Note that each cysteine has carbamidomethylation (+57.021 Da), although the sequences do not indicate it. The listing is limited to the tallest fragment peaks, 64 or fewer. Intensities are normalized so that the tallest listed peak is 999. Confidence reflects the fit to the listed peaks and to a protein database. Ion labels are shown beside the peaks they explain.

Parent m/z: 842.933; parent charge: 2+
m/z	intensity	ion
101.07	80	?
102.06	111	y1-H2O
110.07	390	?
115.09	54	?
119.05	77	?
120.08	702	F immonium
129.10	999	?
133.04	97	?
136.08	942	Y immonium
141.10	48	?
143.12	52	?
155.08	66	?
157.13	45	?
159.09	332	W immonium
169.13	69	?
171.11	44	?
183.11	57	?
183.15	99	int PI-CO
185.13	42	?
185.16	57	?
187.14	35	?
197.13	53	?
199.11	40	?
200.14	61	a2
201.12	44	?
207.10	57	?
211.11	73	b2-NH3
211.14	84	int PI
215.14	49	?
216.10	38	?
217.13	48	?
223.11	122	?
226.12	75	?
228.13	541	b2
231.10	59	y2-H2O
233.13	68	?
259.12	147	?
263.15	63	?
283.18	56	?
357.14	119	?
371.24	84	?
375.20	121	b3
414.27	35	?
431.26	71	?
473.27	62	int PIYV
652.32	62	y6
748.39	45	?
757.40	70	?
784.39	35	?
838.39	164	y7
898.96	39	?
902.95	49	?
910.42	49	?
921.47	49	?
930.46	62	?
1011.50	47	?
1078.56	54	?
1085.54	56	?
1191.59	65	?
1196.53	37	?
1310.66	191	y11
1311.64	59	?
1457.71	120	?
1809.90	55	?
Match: INFPIYVWSSKTET [very likely]
PTMs: none; Calculated mass: 1683.8508 Da; Intensity explained: 46%; Bonds covered: 4 of 13; Protein: Endoplasmin (Hsp90b1, P08113); Protein positions: 275-288; Organism: Mus musculus

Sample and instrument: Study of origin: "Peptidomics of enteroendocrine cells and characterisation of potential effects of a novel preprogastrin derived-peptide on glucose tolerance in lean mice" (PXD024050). Sample organism: Mus musculus. Undigested sample; no protease applied. Instrument | Q Exactive.